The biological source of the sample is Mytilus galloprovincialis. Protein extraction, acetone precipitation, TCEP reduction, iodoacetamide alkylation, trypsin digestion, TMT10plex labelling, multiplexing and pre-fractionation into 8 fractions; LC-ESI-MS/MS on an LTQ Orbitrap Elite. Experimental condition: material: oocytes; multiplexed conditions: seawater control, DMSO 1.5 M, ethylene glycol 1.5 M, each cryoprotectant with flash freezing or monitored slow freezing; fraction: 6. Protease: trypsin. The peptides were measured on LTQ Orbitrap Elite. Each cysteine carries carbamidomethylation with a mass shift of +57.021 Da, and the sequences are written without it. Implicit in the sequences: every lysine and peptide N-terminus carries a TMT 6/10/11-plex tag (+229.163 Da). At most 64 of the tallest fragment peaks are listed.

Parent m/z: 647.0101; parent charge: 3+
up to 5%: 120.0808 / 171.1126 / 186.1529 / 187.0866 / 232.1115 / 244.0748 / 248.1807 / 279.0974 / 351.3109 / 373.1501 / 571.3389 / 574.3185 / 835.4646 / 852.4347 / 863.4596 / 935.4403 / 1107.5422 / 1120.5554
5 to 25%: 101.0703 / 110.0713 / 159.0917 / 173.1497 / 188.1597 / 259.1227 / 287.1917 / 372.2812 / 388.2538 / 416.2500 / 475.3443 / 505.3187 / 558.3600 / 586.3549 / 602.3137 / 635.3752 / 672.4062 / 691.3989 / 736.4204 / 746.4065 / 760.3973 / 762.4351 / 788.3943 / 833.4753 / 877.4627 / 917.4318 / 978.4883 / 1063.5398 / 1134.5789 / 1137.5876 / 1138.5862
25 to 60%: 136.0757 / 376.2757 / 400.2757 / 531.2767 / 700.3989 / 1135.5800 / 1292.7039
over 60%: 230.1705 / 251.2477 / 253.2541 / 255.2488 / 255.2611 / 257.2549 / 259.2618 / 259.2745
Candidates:
- GLWNYDQPTCVK [99%]
Modifications: only the fixed ones | Calculated monoisotopic mass: 1938.0075 Da | Precursor mass error: +0.5 ppm | Intensity explained: 33% | Backbone bonds with an ion: 11 of 11 | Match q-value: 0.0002 | From protein: Sushi domain-containing protein (MGAL_10B057412, A0A8B6FE60) | Order taken from the database: none
Fragment assignments:
m/z 376.2757: y1 +K
m/z 475.3443: y2 +V
m/z 635.3752: y3 +C
m/z 736.4204: y4 +T
m/z 833.4753: y5 +P
m/z 287.1917: b1 +G
m/z 400.2757: b2 +L
m/z 586.3549: b3 +W
m/z 700.3989: b4 +N
m/z 863.4596: b5 +Y
m/z 978.4883: b6 +D
m/z 372.2812: a2
m/z 558.3600: a3
m/z 672.4062: a4
m/z 835.4646: a5
m/z 101.0703: immonium Q
m/z 136.0757: immonium Y
m/z 159.0917: immonium W
m/z 230.1705: intact tag